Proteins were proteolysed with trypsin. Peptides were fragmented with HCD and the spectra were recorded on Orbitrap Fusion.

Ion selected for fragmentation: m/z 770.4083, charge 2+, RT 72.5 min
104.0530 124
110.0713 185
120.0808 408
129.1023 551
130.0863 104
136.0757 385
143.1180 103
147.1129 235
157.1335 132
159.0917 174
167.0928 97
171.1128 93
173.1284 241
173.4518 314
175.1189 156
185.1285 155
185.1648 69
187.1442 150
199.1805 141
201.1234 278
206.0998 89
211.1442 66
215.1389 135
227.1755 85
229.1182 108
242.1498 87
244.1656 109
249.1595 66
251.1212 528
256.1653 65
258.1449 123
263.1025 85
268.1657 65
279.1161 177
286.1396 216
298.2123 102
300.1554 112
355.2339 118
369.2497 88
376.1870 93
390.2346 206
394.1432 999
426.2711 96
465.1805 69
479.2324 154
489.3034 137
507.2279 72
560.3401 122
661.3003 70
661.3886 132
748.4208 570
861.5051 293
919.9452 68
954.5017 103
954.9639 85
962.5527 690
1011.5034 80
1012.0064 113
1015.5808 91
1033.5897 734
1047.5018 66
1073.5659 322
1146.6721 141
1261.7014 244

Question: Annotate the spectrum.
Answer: 147.1129 y1 +K, 390.2346 y4 +GSV, 489.3034 y5 +V, 560.3401 y6 +A, 661.3886 y7 +T, 748.4208 y8 +S, 861.5051 y9 +I, 962.5527 y10 +T, 1033.5897 y11 +A, 1146.6721 y12 +I, 1261.7014 y13 +D, 279.1161 b2 +MF, 394.1432 b3 +D, 507.2279 b4 +I, 129.1023 y1-H2O, 130.0863 y1-NH3, 1015.5808 y11-H2O, 661.3003 b6-H2O, 251.1212 a2, 479.2324 a4, 143.1180 AV-CO internal, 157.1335 IA-CO internal, 171.1128 AV internal, 173.1284 IS-CO internal, 185.1285 IA internal, 187.1442 TI-CO internal, 201.1234 IS internal, 215.1389 TI internal, 229.1182 DI internal, 263.1025 FD internal, 300.1554 DIA internal, 376.1870 FDI internal, 104.0530 immonium M, 120.0808 immonium F

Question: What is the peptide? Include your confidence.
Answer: {"MFDIATISTAVGSVK": 0.99}